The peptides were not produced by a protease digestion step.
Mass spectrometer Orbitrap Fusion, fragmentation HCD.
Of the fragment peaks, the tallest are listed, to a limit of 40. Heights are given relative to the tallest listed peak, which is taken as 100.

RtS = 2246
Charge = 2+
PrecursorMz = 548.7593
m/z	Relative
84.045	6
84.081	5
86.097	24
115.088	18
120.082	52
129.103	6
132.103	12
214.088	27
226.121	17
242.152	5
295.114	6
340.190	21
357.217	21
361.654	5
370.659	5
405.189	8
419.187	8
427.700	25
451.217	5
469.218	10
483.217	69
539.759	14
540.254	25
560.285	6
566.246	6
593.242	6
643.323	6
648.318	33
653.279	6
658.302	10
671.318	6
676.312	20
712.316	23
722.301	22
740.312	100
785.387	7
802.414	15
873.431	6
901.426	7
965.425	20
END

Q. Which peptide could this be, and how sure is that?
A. FM[Oxidation]DRSSPQL (0.99)

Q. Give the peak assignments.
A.
mz,ion
84.045,immonium Q-NH3
86.097,immonium L/I
120.082,immonium F
132.103,y1+
226.121,internal PQ
242.152,y2-H2O+
295.114,b2+
340.190,y3-NH3+
357.217,y3+
361.654,b6-H2O++
370.659,b6++
419.187,b7++
483.217,b8++
539.759,precursor-H2O++
540.254,precursor-NH3++
566.246,b4+
653.279,b5+
676.312,b6-CH4SO+
712.316,a6+
722.301,b6-H2O+
740.312,b6+
785.387,y7-NH3+
802.414,y7+
901.426,b8-CH4SO+
965.425,b8+